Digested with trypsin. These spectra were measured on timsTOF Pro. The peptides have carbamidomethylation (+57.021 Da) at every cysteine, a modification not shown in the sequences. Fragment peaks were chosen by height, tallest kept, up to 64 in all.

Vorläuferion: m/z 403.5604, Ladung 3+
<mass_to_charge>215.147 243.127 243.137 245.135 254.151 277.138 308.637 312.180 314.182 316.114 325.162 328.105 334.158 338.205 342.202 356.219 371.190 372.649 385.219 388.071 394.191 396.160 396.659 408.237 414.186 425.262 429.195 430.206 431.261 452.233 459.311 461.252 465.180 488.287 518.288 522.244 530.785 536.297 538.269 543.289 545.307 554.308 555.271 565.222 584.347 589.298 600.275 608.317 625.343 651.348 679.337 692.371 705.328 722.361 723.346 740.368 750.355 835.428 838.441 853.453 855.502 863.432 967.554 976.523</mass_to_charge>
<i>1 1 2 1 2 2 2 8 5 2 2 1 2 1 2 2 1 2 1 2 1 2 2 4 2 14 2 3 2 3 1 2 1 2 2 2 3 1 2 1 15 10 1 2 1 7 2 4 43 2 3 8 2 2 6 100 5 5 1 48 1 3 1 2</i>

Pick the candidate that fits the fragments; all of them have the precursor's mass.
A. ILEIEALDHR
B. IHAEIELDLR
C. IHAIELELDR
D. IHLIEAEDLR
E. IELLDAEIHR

Chosen: E (IELLDAEIHR). Series b and y, matched ions: 4 for A, 0 for B, 0 for C, 0 for D and 8 for E.

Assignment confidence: near certain, 99%
What each peak is: 243.14 is b2, 312.18 is y2, 316.11 is int. DAE, 338.21 is b3-H2O, 342.20 is int. LLD, 356.22 is b3, 408.24 is y3-NH3, 425.26 is y3, 536.30 is y4-H2O, 554.31 is y4, 608.32 is y5-NH3, 625.34 is y5, 722.36 is y6-H2O, 723.35 is y6-NH3, 740.37 is y6, 835.43 is y7-H2O, 853.45 is y7